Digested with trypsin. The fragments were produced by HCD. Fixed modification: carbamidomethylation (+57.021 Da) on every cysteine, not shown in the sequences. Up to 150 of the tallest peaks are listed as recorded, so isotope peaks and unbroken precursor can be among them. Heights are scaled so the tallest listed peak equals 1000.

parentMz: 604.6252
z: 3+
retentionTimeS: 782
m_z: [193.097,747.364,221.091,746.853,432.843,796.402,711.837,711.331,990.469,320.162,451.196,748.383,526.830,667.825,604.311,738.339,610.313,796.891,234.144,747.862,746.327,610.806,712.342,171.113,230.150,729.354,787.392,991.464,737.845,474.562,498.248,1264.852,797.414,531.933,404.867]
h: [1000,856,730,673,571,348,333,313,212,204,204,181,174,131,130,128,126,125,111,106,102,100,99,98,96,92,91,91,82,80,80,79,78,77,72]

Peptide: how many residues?
Its length is 17 residues.

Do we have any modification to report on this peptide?
No.

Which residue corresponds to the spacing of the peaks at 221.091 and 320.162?
The spacing comes out at 99.071. That corresponds to valine (V), residue mass 99.068.

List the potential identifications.
1. GYVASDTKNEPAKGCSK (99%)

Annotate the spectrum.
int. VA	171.11
a2	193.10
b2	221.09
int. TK	230.15
y2	234.14
b3	320.16
y4	451.20
y11(2+)	610.31
y12(2+)	667.83
y13(2+)	711.33
y13(2+) 13C	711.84
y13(2+) 13C2	712.34
y14-18(2+)	737.85
y14-17(2+)	738.34
y14(2+)	746.85
y15-18(2+)	787.39
y15(2+)	796.40
y9	990.47

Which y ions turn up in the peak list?
y2, y4, y9, y11, y12, y13, y14 and y15.